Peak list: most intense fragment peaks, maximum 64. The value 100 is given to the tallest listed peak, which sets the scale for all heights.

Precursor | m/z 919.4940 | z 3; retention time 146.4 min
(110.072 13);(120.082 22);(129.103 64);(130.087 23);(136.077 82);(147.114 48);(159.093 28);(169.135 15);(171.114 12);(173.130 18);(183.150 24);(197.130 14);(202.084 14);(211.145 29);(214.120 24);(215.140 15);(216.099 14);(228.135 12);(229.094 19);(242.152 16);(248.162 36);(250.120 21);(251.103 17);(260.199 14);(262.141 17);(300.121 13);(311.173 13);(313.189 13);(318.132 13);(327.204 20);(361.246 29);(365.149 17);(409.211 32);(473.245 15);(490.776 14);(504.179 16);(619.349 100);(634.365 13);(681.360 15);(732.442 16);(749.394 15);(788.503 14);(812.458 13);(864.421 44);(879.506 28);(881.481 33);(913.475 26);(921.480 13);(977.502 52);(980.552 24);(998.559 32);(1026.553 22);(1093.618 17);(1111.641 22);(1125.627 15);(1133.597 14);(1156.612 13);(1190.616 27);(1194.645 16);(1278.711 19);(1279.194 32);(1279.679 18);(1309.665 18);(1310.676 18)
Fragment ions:
147.114  y1
248.162  y2
361.246  y3
634.365  y5
749.394  y6
864.421  y7
977.502  y8
1133.597  y10
1190.616  y11
211.145  b2
812.458  b8
998.559  b10
1111.641  b11
129.103  y1-H2O
130.087  y1-NH3
681.360  b7-H2O
881.481  b9-H2O
980.552  b10-H2O
183.150  a2
214.120  int GGV
229.094  int NGG
311.173  int PVN
327.204  int GGVI
504.179  int IDDC(+57.02)
Peptide call: LPVNTSSLSVLLNNNGGVIDDC(+57.02)IITK
Estimated probability: 99%
Chemical formula: C118H202N32O41S
Precursor error: +6.4 ppm
Matched intensity: 43%
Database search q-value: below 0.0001
From protein: Aminomethyltransferase (GCV1, A0A1D8PPW9)
Location: 93-118
Protein's organism: Candida albicans
Order not fixed by the main ion series: L1-P2, V3-L8, S9-V10, L12-N15, G17-V18, C22-I23

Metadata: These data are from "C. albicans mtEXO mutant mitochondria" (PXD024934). The sample comes from Candida albicans. Experimental condition: material: isolated mitochondria; extract: FASP trypsin digest. Digestion protease: trypsin. The peptide ions were fragmented by HCD; the mass spectrometer was LTQ Orbitrap Elite.